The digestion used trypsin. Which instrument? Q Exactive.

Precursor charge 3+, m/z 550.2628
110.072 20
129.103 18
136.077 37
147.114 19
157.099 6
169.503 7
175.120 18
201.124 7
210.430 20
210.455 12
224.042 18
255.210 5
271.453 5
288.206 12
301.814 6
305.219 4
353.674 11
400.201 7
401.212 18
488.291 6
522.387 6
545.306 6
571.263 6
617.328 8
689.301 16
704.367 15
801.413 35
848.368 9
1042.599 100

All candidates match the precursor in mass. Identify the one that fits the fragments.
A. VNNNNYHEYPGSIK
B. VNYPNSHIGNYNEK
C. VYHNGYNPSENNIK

Answer: C

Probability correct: 99%
Labelled peaks: 136.077: imm(Y), 801.413: y7, 110.072: imm(H), 147.114: y1, 129.103: y1-18, 401.212: y7^2, 704.367: y6, 848.368: b7, 617.328: y5, 400.201: b3, 488.291: y4, 571.263: b5